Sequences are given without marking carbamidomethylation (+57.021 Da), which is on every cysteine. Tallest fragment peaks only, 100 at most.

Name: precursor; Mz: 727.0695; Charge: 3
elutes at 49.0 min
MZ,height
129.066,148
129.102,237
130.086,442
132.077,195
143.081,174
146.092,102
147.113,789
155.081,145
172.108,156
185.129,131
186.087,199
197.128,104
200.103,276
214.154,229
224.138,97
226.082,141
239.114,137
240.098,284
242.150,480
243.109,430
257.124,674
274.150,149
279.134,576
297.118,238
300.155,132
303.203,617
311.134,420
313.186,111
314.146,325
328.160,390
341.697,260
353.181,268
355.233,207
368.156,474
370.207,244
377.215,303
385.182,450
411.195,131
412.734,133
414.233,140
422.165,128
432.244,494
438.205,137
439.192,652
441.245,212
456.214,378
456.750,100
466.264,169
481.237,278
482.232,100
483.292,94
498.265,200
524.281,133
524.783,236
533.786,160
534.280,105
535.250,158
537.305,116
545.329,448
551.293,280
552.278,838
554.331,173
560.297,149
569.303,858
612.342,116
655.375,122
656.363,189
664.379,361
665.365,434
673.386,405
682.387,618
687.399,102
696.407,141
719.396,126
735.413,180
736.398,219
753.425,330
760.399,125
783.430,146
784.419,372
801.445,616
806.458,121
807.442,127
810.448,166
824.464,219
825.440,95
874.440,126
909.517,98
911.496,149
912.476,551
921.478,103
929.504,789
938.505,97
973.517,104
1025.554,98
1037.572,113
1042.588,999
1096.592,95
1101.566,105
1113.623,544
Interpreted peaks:
147.113: y1 +K
303.203: y3 +GV
432.244: y4 +E
545.329: y5 +L
673.386: y6 +Q
801.445: y7 +Q
929.504: y8 +Q
1042.588: y9 +L
1113.623: y10 +A
200.103: b2 +QA
328.160: b3 +Q
456.214: b4 +Q
569.303: b5 +L
682.387: b6 +I
753.425: b7 +A
824.464: b8 +A
938.505: b9 +N
129.102: y1-H2O
130.086: y1-NH3
414.233: y4-H2O
655.375: y6-H2O
656.363: y6-NH3
783.430: y7-H2O
784.419: y7-NH3
911.496: y8-H2O
912.476: y8-NH3
1025.554: y9-NH3
1096.592: y10-NH3
612.342: y11-H2O++
311.134: b3-NH3
438.205: b4-H2O
439.192: b4-NH3
551.293: b5-H2O
552.278: b5-NH3
664.379: b6-H2O
665.365: b6-NH3
735.413: b7-H2O
736.398: b7-NH3
806.458: b8-H2O
807.442: b8-NH3
921.478: b9-NH3
172.108: a2
143.081: internal-AA
185.129: internal-IA
186.087: internal-AN
214.154: internal-QL-CO
242.150: internal-QL
243.109: internal-NQ
257.124: internal-QQ
300.155: internal-LEG
313.186: internal-QAL
314.146: internal-ANQ
355.233: internal-QLI
370.207: internal-QQL
385.182: internal-QQQ
441.245: internal-AQQL
483.292: internal-QQLI
498.265: internal-LQQQ
Call: QAQQLIAANQALQQQLEGVK 0.99
Error: +5.0 ppm
Explained intensity: 73%
Backbone bonds with an ion: 17 of 19
Neutral mass: 2178.187 Da

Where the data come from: Proteins were digested with trypsin. Mass spectrometer Q Exactive, fragmentation HCD.